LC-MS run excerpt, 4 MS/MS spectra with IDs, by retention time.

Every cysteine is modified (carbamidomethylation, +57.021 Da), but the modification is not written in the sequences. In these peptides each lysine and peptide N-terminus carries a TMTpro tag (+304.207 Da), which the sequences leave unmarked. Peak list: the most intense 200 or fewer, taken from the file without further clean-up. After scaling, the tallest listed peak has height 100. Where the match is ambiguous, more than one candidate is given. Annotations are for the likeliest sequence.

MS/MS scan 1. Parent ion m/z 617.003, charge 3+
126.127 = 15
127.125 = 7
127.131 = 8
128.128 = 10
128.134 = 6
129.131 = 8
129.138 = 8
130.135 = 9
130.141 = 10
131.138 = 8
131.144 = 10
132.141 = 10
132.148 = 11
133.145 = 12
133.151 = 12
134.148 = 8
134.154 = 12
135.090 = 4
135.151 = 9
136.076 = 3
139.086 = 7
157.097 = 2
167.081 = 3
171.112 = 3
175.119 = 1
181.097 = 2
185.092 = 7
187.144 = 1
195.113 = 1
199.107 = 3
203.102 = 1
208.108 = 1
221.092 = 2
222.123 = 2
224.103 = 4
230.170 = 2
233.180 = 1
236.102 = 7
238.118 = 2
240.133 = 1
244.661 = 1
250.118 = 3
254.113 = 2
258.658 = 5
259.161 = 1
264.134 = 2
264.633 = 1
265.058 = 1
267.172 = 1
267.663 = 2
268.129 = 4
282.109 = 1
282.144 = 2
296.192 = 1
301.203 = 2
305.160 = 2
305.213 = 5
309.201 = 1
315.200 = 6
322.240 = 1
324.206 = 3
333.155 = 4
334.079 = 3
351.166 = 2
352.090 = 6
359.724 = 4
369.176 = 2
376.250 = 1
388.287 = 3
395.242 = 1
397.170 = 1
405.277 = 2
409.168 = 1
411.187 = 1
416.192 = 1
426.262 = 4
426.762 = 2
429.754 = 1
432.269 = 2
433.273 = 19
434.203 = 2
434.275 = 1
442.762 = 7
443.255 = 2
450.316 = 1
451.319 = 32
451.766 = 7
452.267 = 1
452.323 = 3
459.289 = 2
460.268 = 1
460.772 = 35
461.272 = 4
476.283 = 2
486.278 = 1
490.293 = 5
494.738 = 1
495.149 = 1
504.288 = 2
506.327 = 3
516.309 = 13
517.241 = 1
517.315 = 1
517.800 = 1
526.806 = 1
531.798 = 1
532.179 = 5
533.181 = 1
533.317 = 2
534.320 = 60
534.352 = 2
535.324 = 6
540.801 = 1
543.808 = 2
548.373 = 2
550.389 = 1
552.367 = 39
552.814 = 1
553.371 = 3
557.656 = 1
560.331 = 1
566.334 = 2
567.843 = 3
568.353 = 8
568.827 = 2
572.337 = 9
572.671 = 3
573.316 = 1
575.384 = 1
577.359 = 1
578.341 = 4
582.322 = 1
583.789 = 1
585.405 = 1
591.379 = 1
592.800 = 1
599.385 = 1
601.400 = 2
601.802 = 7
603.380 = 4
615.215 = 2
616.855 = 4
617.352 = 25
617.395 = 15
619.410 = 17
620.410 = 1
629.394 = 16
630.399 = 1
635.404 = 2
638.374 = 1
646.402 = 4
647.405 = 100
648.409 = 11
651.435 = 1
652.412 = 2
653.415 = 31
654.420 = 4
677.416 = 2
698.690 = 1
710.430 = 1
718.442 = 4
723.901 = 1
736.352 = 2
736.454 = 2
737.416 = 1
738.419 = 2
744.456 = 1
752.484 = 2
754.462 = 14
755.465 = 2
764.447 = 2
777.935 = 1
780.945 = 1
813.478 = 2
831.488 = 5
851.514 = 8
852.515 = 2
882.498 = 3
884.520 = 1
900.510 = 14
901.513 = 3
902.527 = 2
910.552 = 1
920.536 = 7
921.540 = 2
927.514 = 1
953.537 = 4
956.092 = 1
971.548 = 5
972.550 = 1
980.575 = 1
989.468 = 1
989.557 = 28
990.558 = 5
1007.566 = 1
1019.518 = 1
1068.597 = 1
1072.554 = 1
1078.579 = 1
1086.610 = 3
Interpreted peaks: 647.405 = b3; 534.320 = b2; 552.367 = y2; 460.772 = y6-H3PO4++; 451.319 = y1; 653.415 = y3; 433.273 = b1; 619.410 = a3; 629.394 = b3-H2O; 126.127 = reporter; 900.510 = b6-H3PO4; 754.462 = y4; 516.309 = b2-H2O; 133.151 = reporter; 133.145 = reporter; 134.154 = reporter; 132.148 = reporter; 648.409 = b3 iso1; 128.128 = reporter; 130.141 = reporter; 131.144 = reporter; 132.141 = reporter; 130.135 = reporter; 135.151 = reporter; 129.131 = reporter; 127.131 = reporter; 134.148 = reporter; 851.514 = y5; 129.138 = reporter; 131.138 = reporter; 127.125 = reporter; 920.536 = y6-H3PO4; 601.802 = y8++; 185.092 = internal-PS; 128.134 = reporter; 352.090 = internal-PSS(ph); 535.324 = b2 iso1; 305.213 = whole tag; 831.488 = b5; 461.272 = y6-H3PO4++ iso1; 426.262 = y5++; 654.420 = y3 iso1; 167.081 = internal-PS-H2O; 171.112 = internal-PT-CO; 199.107 = internal-PT; 553.371 = y2 iso1; 334.079 = internal-PSS(ph)-H2O; 901.513 = b6-H3PO4 iso1; 506.327 = a2; 452.323 = y1 iso1; 157.097 = internal-PS-CO; 635.404 = y3-H2O; 504.288 = y7-H3PO4++; 813.478 = b5-H2O; 921.540 = y6-H3PO4 iso1; 405.277 = a1; 736.454 = y4-H2O; 534.352 = y2-H2O; 181.097 = internal-PT-H2O; 426.762 = y5++ iso1; 755.465 = y4 iso1; 852.515 = y5 iso1; 620.410 = a3 iso1; 517.315 = b2-H2O iso1; 265.058 = internal-S(ph)P; 552.814 = y8-H3PO4++; 630.399 = b3-H2O iso1; 744.456 = b4; 592.800 = y8-H2O++; 1007.566 = y7-H3PO4; 203.102 = internal-TT; 434.275 = b1 iso1
Peptide: QTLPSS(ph)PTTTK
Assignment confidence: very high, 99%
Calculated mass: 1847.9891 Da | Protein's organism: Homo sapiens | Order not shown by the fragments: none

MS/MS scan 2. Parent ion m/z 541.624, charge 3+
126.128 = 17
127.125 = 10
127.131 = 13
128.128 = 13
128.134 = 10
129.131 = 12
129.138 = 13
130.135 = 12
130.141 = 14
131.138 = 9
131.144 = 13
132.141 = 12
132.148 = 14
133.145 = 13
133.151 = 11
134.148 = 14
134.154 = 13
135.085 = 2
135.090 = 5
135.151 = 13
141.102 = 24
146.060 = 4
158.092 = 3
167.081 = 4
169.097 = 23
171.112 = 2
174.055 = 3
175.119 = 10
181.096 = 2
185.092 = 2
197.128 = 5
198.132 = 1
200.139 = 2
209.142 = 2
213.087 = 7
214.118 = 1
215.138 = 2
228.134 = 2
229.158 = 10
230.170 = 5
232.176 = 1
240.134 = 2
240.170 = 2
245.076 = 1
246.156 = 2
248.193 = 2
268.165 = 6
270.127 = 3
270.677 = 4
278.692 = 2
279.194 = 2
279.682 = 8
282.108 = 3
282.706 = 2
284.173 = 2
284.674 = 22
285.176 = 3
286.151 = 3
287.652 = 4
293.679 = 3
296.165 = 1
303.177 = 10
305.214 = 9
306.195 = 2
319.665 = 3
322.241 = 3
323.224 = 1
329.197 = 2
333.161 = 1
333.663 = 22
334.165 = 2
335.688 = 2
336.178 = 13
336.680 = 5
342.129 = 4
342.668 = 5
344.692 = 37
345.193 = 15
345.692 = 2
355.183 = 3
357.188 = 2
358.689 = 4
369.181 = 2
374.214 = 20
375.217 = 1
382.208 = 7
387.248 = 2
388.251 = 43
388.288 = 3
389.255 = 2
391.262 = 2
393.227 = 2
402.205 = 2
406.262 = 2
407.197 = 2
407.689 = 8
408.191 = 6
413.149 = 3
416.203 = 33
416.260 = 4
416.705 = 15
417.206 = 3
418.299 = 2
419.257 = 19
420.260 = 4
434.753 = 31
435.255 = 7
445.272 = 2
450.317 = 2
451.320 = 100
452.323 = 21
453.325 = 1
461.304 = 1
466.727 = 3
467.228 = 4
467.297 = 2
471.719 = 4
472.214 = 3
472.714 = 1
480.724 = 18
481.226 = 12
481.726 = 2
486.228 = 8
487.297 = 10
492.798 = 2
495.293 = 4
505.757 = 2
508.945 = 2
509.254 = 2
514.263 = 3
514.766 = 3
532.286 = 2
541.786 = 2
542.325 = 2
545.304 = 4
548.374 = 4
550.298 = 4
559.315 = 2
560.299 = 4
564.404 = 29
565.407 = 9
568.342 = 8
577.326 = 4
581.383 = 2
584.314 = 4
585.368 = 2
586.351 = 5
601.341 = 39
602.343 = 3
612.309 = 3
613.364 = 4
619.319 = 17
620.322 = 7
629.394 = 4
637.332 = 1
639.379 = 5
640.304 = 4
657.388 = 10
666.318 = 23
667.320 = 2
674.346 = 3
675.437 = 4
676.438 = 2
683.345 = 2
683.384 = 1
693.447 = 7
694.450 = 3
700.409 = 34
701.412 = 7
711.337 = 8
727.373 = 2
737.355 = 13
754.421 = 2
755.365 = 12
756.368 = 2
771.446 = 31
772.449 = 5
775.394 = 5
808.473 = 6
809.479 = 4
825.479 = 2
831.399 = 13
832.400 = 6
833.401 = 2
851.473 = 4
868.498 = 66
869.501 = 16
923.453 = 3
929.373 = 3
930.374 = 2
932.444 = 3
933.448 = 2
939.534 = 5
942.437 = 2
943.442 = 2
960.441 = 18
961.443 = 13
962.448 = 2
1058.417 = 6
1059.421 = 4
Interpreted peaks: 868.498 = y9; 601.341 = y6; 700.409 = y7; 434.753 = y9++; 771.446 = y8; 666.318 = b3-H2O; 374.214 = y4; 126.128 = reporter; 869.501 = y9 iso1; 134.148 = reporter; 130.141 = reporter; 132.148 = reporter; 128.128 = reporter; 133.145 = reporter; 135.151 = reporter; 127.131 = reporter; 737.355 = b4-H2O; 131.144 = reporter; 129.138 = reporter; 134.154 = reporter; 130.135 = reporter; 129.131 = reporter; 755.365 = b4; 132.141 = reporter; 133.151 = reporter; 657.388 = b4-H3PO4; 487.297 = y5; 175.119 = y1; 127.125 = reporter; 303.177 = y3; 128.134 = reporter; 305.214 = whole tag; 131.138 = reporter; 486.228 = b1; 701.412 = y7 iso1; 382.208 = internal-PAVN; 435.255 = y9++ iso1; 268.165 = internal-PAV; 772.449 = y8 iso1; 939.534 = y10; 586.351 = b3-H3PO4; 495.293 = internal-PAVNL; 851.473 = y9-NH3; 584.314 = y6-NH3; 602.343 = y6 iso1; 286.151 = y3-NH3; 158.092 = y1-NH3; 923.453 = b6; 667.320 = b3-H2O iso1; 825.479 = b6-H3PO4; 727.373 = a4; 240.134 = internal-APA; 357.188 = y4-NH3; 246.156 = y2; 754.421 = y8-NH3; 756.368 = b4 iso1; 375.217 = y4 iso1; 683.384 = y7-NH3
Peptide: T(ph)PTAPAVNLAGAR
Assignment confidence: very high, 99%
Calculated mass: 1621.8514 Da | Protein's organism: Homo sapiens | Order not shown by the fragments: P2-T3

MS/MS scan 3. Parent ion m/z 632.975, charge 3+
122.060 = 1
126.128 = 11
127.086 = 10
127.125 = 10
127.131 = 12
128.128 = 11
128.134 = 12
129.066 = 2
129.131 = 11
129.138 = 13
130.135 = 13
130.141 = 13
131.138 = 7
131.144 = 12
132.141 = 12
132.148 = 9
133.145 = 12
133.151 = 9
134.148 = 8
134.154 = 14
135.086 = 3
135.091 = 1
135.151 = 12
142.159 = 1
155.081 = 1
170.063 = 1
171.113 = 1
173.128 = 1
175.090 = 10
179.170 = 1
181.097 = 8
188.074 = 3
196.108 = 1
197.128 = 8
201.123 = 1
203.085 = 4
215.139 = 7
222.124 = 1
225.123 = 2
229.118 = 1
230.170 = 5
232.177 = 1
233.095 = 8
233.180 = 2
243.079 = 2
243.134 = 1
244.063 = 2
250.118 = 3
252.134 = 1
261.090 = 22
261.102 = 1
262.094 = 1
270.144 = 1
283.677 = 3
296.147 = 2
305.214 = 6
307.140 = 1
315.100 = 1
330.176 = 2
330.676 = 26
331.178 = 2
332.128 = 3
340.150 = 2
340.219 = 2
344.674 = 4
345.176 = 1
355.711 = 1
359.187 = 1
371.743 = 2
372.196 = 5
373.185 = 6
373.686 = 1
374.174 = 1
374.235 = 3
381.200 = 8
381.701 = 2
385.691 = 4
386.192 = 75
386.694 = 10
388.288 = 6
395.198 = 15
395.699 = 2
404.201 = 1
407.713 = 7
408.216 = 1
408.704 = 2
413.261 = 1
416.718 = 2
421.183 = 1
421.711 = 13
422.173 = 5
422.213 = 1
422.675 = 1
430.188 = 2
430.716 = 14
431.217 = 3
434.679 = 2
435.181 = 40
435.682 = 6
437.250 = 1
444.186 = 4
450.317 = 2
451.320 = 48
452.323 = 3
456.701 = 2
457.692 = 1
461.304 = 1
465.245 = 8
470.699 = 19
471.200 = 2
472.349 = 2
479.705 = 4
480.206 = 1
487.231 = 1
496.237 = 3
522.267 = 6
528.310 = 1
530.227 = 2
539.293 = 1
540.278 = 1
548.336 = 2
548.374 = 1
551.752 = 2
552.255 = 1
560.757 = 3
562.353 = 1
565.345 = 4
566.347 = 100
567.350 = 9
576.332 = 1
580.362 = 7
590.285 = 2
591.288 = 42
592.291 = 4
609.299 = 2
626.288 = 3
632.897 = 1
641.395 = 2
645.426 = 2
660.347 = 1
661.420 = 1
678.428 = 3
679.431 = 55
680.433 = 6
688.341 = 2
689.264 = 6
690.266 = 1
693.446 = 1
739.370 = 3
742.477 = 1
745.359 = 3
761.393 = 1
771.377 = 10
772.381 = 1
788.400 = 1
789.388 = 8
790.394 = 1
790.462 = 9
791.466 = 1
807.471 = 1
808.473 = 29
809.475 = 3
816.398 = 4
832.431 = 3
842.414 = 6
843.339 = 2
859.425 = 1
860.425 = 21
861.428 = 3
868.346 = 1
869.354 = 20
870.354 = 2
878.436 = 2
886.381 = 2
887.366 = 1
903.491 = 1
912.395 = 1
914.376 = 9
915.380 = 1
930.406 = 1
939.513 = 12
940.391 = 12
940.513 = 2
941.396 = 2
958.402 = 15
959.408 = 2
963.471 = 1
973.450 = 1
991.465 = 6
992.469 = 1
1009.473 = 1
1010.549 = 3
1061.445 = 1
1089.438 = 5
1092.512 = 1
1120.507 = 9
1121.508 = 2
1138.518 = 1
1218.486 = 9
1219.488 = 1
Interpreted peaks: 566.347 = y2; 679.431 = y3; 451.320 = y1; 591.288 = b3-H3PO4; 808.473 = y4; 261.090 = internal-ME; 860.425 = b6-H3PO4; 869.354 = b5-H2O; 958.402 = b6; 134.154 = reporter; 129.138 = reporter; 130.141 = reporter; 130.135 = reporter; 135.151 = reporter; 940.391 = b6-H2O; 132.141 = reporter; 128.134 = reporter; 939.513 = y5; 133.145 = reporter; 131.144 = reporter; 127.131 = reporter; 128.128 = reporter; 126.128 = reporter; 129.131 = reporter; 127.125 = reporter; 175.090 = internal-AM-CO; 132.148 = reporter; 567.350 = y2 iso1; 1120.507 = b8-H3PO4; 790.462 = y4-H2O; 133.151 = reporter; 1218.486 = b8; 134.148 = reporter; 233.095 = internal-ME-CO; 465.245 = b1; 789.388 = b5-H3PO4; 215.139 = internal-EI-CO; 131.138 = reporter; 305.214 = whole tag; 991.465 = b7-H3PO4; 689.264 = b3; 522.267 = b2; 680.433 = y3 iso1; 1089.438 = b7; 592.291 = b3-H3PO4 iso1; 203.085 = internal-AM; 861.428 = b6-H3PO4 iso1; 1010.549 = y6; 332.128 = internal-AME; 809.475 = y4 iso1; 452.323 = y1 iso1; 283.677 = y2++; 548.336 = y2-H2O; 225.123 = internal-EI-H2O; 870.354 = b5-H2O iso1; 940.513 = y5 iso1; 959.408 = b6 iso1; 530.227 = internal-PTAME; 941.396 = b6-H2O iso1; 243.079 = internal-ME-H2O; 1121.508 = b8-H3PO4 iso1; 340.219 = y3++; 229.118 = internal-ID; 374.174 = internal-MEI; 252.134 = internal-PTA-H2O; 1061.445 = a7; 243.134 = internal-EI; 790.394 = b5-H3PO4 iso1; 1219.488 = b8 iso1; 791.466 = y4-H2O iso1; 270.144 = internal-PTA; 201.123 = internal-ID-CO; 930.406 = a6; 887.366 = b5; 992.469 = b7-H3PO4 iso1; 690.266 = b3 iso1; 262.094 = internal-ME iso1; 661.420 = y3-H2O; 437.250 = a1
Peptide: CGS(ph)PTAMEIDK
Assignment confidence: very high, 99%
Calculated mass: 1895.9019 Da | Protein's organism: Homo sapiens | Order not shown by the fragments: P4-T5

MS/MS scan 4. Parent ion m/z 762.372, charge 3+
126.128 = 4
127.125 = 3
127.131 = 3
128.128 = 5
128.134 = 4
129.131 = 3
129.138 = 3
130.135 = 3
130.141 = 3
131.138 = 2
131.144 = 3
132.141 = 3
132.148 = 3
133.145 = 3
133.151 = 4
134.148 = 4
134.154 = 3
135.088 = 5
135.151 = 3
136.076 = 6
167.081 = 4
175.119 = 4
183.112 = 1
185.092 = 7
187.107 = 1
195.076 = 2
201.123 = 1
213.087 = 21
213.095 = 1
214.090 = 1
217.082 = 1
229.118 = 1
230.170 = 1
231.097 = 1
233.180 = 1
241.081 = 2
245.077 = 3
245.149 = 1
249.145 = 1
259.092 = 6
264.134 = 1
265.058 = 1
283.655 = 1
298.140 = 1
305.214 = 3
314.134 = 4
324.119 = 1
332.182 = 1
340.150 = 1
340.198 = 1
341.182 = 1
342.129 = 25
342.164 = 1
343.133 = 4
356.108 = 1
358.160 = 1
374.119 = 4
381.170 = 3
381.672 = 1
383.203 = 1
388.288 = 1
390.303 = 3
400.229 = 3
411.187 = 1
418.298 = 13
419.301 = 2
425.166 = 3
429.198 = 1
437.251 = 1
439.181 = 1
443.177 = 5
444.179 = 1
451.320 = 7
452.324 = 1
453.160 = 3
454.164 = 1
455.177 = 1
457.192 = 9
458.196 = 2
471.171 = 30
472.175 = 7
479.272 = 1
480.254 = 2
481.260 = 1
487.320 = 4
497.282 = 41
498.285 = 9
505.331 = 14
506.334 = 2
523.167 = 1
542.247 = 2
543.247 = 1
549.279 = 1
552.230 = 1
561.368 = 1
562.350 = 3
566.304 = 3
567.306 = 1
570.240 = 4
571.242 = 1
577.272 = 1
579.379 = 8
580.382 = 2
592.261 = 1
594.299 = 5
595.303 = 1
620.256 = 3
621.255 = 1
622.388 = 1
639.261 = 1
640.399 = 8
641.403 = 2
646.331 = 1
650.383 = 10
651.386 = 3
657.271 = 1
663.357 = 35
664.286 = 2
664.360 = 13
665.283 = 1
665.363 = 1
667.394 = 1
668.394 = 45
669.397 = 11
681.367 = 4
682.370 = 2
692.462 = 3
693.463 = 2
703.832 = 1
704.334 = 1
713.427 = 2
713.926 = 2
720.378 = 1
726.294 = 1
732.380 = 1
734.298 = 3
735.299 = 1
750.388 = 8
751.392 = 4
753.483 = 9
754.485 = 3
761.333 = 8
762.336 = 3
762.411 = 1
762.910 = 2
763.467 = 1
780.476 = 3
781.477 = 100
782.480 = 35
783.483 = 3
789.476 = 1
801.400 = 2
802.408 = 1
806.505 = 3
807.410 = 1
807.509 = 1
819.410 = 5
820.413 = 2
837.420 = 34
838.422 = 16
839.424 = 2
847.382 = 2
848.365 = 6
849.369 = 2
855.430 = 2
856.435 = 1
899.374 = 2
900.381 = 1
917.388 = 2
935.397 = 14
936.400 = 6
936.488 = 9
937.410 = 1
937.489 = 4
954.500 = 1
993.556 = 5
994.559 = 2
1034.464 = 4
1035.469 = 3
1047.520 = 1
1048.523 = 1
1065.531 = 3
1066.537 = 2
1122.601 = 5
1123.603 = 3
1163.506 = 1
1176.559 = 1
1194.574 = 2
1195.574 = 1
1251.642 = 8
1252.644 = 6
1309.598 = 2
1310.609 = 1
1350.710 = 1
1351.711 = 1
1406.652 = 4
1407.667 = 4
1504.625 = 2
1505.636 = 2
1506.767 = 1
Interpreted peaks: 781.477 = b4; 668.394 = b3; 497.282 = y4; 663.357 = y6-H3PO4; 782.480 = b4 iso1; 837.420 = y8-H3PO4; 471.171 = internal-PDEE; 342.129 = internal-PDE; 213.087 = internal-PD; 838.422 = y8-H3PO4 iso1; 935.397 = y8; 505.331 = b2; 664.360 = y6-H3PO4 iso1; 418.298 = b1; 669.397 = b3 iso1; 650.383 = b3-H2O; 753.483 = a4; 498.285 = y4 iso1; 936.488 = y9-H3PO4; 750.388 = y7-H3PO4; 640.399 = a3; 1251.642 = b8; 185.092 = internal-SP; 472.175 = internal-PDEE iso1; 848.365 = y7; 936.400 = y8 iso1; 1252.644 = b8 iso1; 136.076 = imm(Y); 259.092 = internal-EE; 993.556 = b6; 128.128 = reporter; 1122.601 = b7; 937.489 = y9-H3PO4 iso1; 1034.464 = y9; 1406.652 = y13-H3PO4; 343.133 = internal-PDE iso1; 128.134 = reporter; 374.119 = internal-DEE; 167.081 = internal-SP-H2O; 487.320 = b2-H2O; 175.119 = y1; 134.148 = reporter; 1407.667 = y13-H3PO4 iso1; 570.240 = internal-PDEEV; 133.151 = reporter; 126.128 = reporter; 751.392 = y7-H3PO4 iso1; 135.151 = reporter; 754.485 = a4 iso1; 127.125 = reporter; 130.135 = reporter; 132.148 = reporter; 245.077 = internal-DE; 134.154 = reporter; 1065.531 = y10-H3PO4; 129.138 = reporter; 381.170 = y6++; 129.131 = reporter; 131.144 = reporter; 305.214 = whole tag; 566.304 = y5-H3PO4; 651.386 = b3-H2O iso1; 127.131 = reporter; 132.141 = reporter; 133.145 = reporter; 130.141 = reporter; 400.229 = y3; 1035.469 = y9 iso1; 390.303 = a1; 783.483 = b4 iso2; 1123.603 = b7 iso1; 849.369 = y7 iso1; 664.286 = y5; 506.334 = b2 iso1; 1505.636 = y13 iso1; 641.403 = a3 iso1; 917.388 = y8-H2O; 241.081 = internal-EE-H2O; 480.254 = y4-NH3; 419.301 = b1 iso1; 1194.574 = y11-H3PO4; 1066.537 = y10-H3PO4 iso1; 994.559 = b6 iso1; 1504.625 = y13; 131.138 = reporter; 839.424 = y8-H3PO4 iso2; 1309.598 = y12-H3PO4; 283.655 = y5-H3PO4++; 1310.609 = y12-H3PO4 iso1; 214.090 = internal-PD iso1; 201.123 = internal-EV-CO; 332.182 = y6-H3PO4++; 703.832 = y13-H3PO4++; 324.119 = internal-PDE-H2O; 383.203 = y3-NH3; 657.271 = internal-PDEEVS; 1163.506 = y10; 358.160 = internal-EEV; 356.108 = internal-DEE-H2O; 479.272 = y4-H2O; 381.672 = y6++ iso1; 1350.710 = b9; 571.242 = internal-PDEEV iso1; 249.145 = y4++; 1195.574 = y11-H3PO4 iso1; 1351.711 = b9 iso1; 340.150 = internal-EEV-H2O; 704.334 = y13-H3PO4++ iso1; 229.118 = internal-EV; 567.306 = y5-H3PO4 iso1; 665.363 = y6-H3PO4 iso2; 217.082 = internal-DE-CO; 265.058 = internal-PS(ph); 187.107 = internal-VS; 481.260 = y4-NH3 iso1; 1506.767 = b11-H2O; 937.410 = y8 iso2; 231.097 = internal-EE-CO
Peptide: ISYIPDEEVSSPS(ph)PPQR
Assignment confidence: very high, 99%
Calculated mass: 2284.0949 Da | Protein's organism: Homo sapiens | Order not shown by the fragments: P5-D6, P15-Q16

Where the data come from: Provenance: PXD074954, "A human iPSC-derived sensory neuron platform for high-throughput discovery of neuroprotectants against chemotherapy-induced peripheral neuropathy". This one is from Homo sapiens. Sample details: run type: fraction series; extract: Fe-NTA phosphopeptide enrichment; fraction: 14. Enzymatic digestion was performed using trypsin. Spectra from Orbitrap Ascend, fragmentation method HCD.